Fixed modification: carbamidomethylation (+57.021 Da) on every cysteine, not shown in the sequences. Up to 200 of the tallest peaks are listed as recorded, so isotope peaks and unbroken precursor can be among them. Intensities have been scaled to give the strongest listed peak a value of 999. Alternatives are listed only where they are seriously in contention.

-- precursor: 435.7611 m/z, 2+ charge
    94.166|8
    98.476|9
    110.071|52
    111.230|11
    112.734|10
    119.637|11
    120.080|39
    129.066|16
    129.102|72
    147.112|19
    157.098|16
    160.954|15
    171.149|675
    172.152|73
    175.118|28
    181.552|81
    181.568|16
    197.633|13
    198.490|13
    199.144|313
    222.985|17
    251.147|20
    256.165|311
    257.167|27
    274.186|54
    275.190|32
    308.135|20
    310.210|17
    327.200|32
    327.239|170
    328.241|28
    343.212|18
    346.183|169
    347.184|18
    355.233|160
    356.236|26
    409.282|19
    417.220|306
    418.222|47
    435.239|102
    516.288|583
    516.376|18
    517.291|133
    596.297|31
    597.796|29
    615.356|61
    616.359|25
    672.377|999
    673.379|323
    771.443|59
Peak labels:
129.066 → internal AG
129.102 → internal VG-CO
157.098 → internal VG
171.149 → a2
172.152 → a2 M+1
175.118 → y1
199.144 → b2
256.165 → b3
257.167 → b3 M+1
327.200 → internal GVVA
327.239 → a4
328.241 → a4 M+1
346.183 → y4
347.184 → y4 M+1
355.233 → b4
356.236 → b4 M+1
417.220 → y5
418.222 → y5 M+1
516.288 → y6
517.291 → y6 M+1
615.356 → y7
616.359 → y7 M+1
672.377 → y8
673.379 → y8 M+1
771.443 → y9
Sequences that fit:
- VVGVVAGGGR (confidence 99%)
Error: -0.7 ppm
Intensity explained: 87%
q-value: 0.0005
Protein match: Large ribosomal subunit protein uL2 (Rpl8, P62918)
Protein positions: 165-174
Species: Mus musculus
Neutral mass: 869.508 Da
Residues whose order the peaks leave open: none

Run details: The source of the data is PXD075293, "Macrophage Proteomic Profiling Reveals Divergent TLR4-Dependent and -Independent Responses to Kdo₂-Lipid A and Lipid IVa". The sample material stems from Mus musculus. Recorded for this sample: strain: immortalized bone-marrow-derived macrophages (iBMDM); material: cells; genotype: AOAH knockout; treatment: Pam3CSK4 priming then transfected Kdo2-lipid A (double stimulation); time: 6 h priming then 24 h transfection. Cleaved with trypsin. Data were collected with HCD fragmentation on LTQ Orbitrap Elite.